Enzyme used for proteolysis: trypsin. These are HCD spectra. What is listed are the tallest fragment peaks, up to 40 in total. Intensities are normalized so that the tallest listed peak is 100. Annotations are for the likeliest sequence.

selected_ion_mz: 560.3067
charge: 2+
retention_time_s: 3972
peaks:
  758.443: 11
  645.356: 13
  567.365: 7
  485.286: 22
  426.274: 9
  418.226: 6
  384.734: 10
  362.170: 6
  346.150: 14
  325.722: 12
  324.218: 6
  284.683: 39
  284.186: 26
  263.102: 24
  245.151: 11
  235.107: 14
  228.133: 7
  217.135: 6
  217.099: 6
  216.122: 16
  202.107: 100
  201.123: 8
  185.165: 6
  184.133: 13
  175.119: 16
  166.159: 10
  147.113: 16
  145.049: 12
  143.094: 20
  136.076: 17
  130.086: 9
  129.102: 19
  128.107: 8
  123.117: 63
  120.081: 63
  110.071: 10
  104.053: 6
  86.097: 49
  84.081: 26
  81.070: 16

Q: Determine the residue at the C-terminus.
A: Lysine, K.

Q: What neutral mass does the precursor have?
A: With 1.00728 as the proton mass, (m/z − 1.00728) × 2 = 1118.599 Da.

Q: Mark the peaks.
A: y1 at 147.113, y4 at 418.226, y6 at 645.356, y7 at 758.443, b2 at 263.102, b3 at 362.170, y1-H2O at 129.102, y1-NH3 at 130.086, a2 at 235.107, K-NH3 immonium at 84.081, L/I immonium at 86.097, F immonium at 120.081

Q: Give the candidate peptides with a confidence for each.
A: FDVINLAAEK
Certainty: 99%